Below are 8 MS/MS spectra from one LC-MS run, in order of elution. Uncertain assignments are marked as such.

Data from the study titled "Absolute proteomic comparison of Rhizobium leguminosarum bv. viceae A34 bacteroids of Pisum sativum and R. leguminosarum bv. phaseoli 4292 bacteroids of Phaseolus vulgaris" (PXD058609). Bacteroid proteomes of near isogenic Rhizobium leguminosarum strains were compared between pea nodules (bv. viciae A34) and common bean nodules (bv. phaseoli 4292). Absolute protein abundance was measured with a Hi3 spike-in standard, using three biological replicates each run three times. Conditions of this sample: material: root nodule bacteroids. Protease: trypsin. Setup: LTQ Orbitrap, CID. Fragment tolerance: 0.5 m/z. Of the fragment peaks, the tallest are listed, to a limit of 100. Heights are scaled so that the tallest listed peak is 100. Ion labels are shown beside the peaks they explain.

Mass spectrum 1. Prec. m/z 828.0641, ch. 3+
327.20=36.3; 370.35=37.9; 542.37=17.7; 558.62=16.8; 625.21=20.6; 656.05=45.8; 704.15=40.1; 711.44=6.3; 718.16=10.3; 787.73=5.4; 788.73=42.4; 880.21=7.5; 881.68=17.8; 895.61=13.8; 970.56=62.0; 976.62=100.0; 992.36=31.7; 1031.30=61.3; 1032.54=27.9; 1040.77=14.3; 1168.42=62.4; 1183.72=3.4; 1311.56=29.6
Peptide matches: unassigned

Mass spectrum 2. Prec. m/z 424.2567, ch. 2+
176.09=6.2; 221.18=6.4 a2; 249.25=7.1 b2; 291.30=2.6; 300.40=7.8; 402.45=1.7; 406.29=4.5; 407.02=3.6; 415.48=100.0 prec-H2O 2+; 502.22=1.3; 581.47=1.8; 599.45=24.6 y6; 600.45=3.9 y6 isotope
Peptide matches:
1. FTPGKGLK (0.60)
2. another sequence or form (0.40)

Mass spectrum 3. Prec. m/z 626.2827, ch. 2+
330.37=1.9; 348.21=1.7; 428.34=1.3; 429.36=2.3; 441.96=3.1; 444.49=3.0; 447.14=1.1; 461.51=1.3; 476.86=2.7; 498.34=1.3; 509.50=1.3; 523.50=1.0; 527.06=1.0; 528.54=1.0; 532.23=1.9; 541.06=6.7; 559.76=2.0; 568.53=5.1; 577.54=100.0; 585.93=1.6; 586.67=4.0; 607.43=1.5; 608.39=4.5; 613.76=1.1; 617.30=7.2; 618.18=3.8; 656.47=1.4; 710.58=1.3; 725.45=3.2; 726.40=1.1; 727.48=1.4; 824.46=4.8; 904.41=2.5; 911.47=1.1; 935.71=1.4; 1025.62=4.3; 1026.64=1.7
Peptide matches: not identified

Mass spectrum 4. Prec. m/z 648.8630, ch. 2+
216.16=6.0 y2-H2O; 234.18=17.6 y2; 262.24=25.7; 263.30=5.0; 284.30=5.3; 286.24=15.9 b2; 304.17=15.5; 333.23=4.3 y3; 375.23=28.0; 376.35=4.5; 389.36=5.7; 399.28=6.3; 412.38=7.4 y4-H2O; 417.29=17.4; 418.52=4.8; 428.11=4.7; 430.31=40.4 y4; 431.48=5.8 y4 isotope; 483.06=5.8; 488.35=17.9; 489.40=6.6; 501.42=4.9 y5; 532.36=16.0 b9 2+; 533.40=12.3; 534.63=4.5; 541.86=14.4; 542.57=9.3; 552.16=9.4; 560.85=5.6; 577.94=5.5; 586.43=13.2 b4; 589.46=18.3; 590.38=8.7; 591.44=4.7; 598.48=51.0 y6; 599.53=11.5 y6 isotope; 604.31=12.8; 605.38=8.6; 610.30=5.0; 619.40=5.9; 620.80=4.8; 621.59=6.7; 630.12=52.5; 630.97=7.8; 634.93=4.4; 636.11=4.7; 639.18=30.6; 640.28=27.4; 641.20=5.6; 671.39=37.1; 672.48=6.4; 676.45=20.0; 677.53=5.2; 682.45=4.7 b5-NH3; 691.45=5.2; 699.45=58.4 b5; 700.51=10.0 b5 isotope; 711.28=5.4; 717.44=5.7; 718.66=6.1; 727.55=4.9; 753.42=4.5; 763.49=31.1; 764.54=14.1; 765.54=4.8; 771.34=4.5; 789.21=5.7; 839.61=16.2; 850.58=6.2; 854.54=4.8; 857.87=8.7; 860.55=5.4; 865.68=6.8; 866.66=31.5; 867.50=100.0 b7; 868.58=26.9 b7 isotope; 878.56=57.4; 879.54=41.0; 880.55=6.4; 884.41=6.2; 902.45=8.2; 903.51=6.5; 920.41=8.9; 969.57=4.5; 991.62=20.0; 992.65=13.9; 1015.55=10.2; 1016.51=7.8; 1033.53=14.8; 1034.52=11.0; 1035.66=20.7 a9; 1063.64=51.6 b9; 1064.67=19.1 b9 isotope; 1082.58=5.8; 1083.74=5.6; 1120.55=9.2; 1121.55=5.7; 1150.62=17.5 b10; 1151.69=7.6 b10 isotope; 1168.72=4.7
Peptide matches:
1. REWNIPAPVSK (0.80)
2. another sequence or form (0.20)

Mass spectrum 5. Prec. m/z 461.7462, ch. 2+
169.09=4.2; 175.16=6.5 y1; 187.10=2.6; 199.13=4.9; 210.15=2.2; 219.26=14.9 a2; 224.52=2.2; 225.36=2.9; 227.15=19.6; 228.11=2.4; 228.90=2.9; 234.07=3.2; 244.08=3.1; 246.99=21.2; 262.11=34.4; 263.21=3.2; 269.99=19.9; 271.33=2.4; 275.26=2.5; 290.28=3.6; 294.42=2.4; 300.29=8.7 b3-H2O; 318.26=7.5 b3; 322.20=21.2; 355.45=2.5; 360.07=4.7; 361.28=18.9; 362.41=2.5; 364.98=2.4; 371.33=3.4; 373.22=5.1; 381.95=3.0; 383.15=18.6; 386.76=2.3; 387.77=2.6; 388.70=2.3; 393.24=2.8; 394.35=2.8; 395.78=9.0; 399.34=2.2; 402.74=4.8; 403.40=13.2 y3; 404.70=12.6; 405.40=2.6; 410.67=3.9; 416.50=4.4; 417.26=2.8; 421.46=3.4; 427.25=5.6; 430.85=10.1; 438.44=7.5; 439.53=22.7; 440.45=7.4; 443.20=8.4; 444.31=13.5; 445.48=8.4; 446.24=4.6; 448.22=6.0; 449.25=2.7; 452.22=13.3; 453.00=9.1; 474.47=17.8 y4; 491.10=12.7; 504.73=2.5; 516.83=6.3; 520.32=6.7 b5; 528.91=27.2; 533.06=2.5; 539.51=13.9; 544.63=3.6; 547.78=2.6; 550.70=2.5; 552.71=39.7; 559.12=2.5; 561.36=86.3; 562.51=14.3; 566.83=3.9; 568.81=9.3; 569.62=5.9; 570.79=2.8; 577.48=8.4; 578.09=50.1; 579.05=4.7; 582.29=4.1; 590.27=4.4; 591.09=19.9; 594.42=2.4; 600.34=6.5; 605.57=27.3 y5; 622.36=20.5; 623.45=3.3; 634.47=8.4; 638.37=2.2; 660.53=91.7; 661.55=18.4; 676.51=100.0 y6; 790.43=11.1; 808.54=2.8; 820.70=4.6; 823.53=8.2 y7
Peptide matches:
1. VFAMAIDR (0.95)
Mods: none
Chemical formula: C41H67N11O11S
Error: +3.9 ppm

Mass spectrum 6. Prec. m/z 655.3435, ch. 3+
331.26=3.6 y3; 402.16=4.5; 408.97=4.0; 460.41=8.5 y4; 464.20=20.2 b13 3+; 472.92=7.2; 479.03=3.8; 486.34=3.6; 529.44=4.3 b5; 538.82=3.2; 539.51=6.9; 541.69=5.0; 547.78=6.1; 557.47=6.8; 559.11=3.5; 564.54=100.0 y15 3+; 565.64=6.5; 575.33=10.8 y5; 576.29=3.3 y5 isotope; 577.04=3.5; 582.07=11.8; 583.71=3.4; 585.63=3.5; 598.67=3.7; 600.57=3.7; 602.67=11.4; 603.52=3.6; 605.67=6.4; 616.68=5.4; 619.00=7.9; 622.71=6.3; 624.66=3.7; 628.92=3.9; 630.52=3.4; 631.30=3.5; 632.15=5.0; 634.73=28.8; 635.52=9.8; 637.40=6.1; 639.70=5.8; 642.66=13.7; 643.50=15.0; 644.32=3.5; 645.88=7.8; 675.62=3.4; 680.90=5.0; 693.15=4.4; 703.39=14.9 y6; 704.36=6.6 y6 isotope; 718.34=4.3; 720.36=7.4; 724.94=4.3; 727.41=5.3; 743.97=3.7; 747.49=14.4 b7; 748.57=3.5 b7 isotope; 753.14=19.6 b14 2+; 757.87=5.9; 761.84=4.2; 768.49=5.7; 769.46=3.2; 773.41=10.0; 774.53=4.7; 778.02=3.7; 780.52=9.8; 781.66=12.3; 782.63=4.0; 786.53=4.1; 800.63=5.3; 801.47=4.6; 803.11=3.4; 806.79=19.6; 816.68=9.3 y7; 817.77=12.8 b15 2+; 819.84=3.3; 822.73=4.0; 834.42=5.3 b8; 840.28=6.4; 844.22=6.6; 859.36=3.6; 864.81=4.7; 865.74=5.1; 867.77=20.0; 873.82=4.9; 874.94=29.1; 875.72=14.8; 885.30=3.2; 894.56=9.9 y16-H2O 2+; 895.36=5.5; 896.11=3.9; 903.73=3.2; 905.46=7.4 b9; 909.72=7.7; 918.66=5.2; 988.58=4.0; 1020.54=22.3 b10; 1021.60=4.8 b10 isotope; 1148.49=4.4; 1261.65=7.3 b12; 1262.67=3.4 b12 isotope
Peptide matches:
1. ASDVRAFSADQLKDELAK (0.70)
2. ASDVRGFTADQLKDELAK (0.25)
More than one peptide fits the precursor and some of the fragments.

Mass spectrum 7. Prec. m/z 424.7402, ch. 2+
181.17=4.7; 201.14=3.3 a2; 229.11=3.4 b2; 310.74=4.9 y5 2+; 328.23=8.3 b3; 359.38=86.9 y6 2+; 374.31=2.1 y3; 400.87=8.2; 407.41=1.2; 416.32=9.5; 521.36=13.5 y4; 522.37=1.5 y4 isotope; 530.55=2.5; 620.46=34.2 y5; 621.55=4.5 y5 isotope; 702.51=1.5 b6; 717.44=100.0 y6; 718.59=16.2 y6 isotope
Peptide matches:
1. MPVFNLK (0.95)
Mods: none
Chemical formula: C40H65N9O9S
Error: +3.8 ppm

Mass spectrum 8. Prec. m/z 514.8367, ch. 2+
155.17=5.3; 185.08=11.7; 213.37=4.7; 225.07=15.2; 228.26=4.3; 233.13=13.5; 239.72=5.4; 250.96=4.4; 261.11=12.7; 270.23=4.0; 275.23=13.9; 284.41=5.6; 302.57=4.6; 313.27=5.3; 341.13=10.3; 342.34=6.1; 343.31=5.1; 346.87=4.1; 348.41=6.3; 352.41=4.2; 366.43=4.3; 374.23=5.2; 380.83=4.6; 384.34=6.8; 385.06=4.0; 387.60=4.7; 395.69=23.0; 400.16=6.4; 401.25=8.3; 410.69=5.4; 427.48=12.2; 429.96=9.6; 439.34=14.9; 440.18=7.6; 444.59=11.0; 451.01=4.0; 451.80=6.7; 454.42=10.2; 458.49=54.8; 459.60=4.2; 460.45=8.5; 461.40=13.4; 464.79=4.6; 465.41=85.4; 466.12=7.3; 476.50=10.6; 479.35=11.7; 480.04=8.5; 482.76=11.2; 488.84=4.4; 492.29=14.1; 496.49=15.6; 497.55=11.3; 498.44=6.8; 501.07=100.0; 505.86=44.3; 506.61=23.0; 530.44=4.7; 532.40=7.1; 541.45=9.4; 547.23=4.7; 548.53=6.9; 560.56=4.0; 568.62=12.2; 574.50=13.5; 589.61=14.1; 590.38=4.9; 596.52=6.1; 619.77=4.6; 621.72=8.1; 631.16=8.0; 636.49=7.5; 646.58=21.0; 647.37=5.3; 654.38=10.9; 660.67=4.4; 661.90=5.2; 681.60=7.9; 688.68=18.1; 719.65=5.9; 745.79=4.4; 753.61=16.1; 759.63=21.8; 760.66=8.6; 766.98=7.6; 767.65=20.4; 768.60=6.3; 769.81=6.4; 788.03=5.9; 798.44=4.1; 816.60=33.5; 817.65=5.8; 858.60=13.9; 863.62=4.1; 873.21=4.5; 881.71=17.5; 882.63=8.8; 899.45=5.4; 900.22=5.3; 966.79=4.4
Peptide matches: not identified